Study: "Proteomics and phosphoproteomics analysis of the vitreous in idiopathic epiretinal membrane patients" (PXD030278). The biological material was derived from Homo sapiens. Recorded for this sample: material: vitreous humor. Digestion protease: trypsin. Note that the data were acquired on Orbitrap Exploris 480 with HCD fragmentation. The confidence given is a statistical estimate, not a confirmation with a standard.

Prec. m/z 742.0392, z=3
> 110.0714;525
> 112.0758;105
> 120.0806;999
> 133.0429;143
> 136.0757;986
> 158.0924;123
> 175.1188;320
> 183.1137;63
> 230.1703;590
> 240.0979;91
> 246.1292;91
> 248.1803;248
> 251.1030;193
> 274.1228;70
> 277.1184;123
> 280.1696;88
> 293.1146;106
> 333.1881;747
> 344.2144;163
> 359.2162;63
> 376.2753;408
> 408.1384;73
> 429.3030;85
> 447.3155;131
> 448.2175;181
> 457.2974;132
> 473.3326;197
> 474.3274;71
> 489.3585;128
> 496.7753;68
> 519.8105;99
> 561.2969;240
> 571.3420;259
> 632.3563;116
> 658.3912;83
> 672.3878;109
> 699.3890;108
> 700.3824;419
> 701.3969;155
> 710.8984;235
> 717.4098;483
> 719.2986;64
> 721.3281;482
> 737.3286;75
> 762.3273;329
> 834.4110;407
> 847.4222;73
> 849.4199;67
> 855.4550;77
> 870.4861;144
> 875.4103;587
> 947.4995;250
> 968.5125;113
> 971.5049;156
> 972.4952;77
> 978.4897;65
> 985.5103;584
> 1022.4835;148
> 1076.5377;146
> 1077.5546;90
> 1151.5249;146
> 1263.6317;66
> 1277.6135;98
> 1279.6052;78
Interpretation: [TMT6plex]-NLNEK[Acetyl]DYELLC[Carbamidomethyl]LDGTR [probable, 90%]
Mods: a TMT 6/10/11-plex tag on the N-terminus, acetylation on K5 and carbamidomethylation on C11
Formula: C92[13C]4H155N24[15N]O33S
Error: -3.9 ppm
Share of listed intensity explained: 54%
Cleavages seen: 14 of 15
Source protein: Serotransferrin (TF, P02787)
Taxon: Homo sapiens
Measured neutral mass: 2223.096 Da
Order not fixed by the main ion series: G14-T15
Peak identities:
> 110.0714;525 unassigned
> 112.0758;105 unassigned
> 120.0806;999 unassigned
> 133.0429;143 C(cam) immonium
> 136.0757;986 Y immonium
> 158.0924;123 y1-NH3
> 175.1188;320 y1
> 183.1137;63 unassigned
> 230.1703;590 intact tag
> 240.0979;91 unassigned
> 246.1292;91 LC[Carbamidomethyl]-CO internal
> 248.1803;248 unassigned
> 251.1030;193 unassigned
> 274.1228;70 LC[Carbamidomethyl] internal
> 277.1184;123 unassigned
> 280.1696;88 unassigned
> 293.1146;106 YE internal
> 333.1881;747 y3
> 344.2144;163 b1
> 359.2162;63 unassigned
> 376.2753;408 unassigned
> 408.1384;73 DYE internal
> 429.3030;85 a2
> 447.3155;131 unassigned
> 448.2175;181 y4
> 457.2974;132 b2
> 473.3326;197 unassigned
> 474.3274;71 unassigned
> 489.3585;128 unassigned
> 496.7753;68 unassigned
> 519.8105;99 unassigned
> 561.2969;240 y5
> 571.3420;259 b3
> 632.3563;116 unassigned
> 658.3912;83 unassigned
> 672.3878;109 a4
> 699.3890;108 unassigned
> 700.3824;419 b4
> 701.3969;155 unassigned
> 710.8984;235 unassigned
> 717.4098;483 unassigned
> 719.2986;64 unassigned
> 721.3281;482 y6
> 737.3286;75 unassigned
> 762.3273;329 unassigned
> 834.4110;407 y7
> 847.4222;73 unassigned
> 849.4199;67 unassigned
> 855.4550;77 unassigned
> 870.4861;144 b5
> 875.4103;587 y14-H2O++
> 947.4995;250 y8
> 968.5125;113 unassigned
> 971.5049;156 unassigned
> 972.4952;77 unassigned
> 978.4897;65 unassigned
> 985.5103;584 b6
> 1022.4835;148 unassigned
> 1076.5377;146 y9
> 1077.5546;90 unassigned
> 1151.5249;146 unassigned
> 1263.6317;66 unassigned
> 1277.6135;98 b8
> 1279.6052;78 unassigned